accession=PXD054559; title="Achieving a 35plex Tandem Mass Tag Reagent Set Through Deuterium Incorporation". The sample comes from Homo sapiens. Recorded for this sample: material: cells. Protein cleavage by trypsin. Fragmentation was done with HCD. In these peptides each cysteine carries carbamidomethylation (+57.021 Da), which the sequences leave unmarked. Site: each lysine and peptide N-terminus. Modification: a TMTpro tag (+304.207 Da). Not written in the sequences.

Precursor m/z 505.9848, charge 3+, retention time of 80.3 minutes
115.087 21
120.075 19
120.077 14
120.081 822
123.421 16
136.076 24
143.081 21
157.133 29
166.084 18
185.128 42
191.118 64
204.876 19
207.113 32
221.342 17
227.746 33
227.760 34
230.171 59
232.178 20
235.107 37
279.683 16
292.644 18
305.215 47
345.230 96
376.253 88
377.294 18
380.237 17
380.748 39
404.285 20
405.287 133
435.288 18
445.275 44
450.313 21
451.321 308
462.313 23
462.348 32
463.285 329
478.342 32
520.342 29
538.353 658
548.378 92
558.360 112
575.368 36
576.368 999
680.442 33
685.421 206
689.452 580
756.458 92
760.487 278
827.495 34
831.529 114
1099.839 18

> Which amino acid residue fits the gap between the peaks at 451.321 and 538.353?
It works out to 87.032, which fits serine (S) (residue mass 87.032).

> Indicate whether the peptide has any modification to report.
Nope.

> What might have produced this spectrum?
1. ASILAAFSK, almost certain

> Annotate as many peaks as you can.
115.087,int AA-CO
120.081,imm F
143.081,int AA
157.133,int LA-CO
185.128,int LA
207.113,int FS-CO
235.107,int FS
305.215,cleaved tag
376.253,b1
435.288,a2
445.275,b2-H2O
451.321,y1
463.285,b2
520.342,y2-H2O
538.353,y2
548.378,a3
558.360,b3-H2O
576.368,b3
685.421,y3
689.452,b4
756.458,y4
760.487,b5
827.495,y5
831.529,b6

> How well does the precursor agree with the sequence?
+0.5 ppm, based on a calculated m/z of 505.9845.

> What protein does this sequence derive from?
Adenylate kinase 2, mitochondrial (AK2, P54819), residues 221 to 229.

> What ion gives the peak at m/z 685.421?
The peak at m/z 685.421 is assigned to y3, which represents the last 3 residues (FSK), charge 1+.

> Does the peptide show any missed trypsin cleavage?
Missed sites: 0.